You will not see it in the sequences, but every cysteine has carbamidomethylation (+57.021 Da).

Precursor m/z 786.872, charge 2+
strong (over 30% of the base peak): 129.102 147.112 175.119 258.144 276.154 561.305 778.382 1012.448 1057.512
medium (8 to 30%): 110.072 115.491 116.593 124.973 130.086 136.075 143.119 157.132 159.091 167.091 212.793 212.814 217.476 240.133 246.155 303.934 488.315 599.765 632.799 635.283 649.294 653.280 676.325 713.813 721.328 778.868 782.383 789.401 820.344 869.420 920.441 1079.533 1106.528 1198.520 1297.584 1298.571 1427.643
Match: KEEEHMIDWVEK
Match confidence: 0.99
Close rivals: none found
Formula: C69H105N17O23S | Theoretical neutral mass: 1571.7290 Da | Backbone bonds with an ion: 9 of 11 | Measured neutral mass: 1571.729 Da | Residues the ladder does not order: K1-E2
Marked peaks:
- 129.10: y(1)-18
- 258.14: b(2)
- 1012.45: b(8)
- 561.31: y(4)
- 276.15: y(2)
- 147.11: y(1)
- 1057.51: y(8)
- 1297.58: b(10)
- 1198.52: b(9)
- 1427.64: y(11)-17
- 653.28: b(5)
- 1298.57: y(10)-17
- 240.13: b(2)-18
- 920.44: y(7)
- 110.07: immonium H
- 130.09: y(1)-17
- 676.33: y(5)
- 789.40: y(6)
- 649.29: b(10)^2
- 599.77: b(9)^2
- 713.81: b(11)^2
- 635.28: b(5)-18
- 159.09: immonium W

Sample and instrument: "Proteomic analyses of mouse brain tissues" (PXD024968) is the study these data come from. Source organism: Mus musculus. Peptides were produced with trypsin as the protease. Instrument = Q Exactive HF; fragmentation = HCD.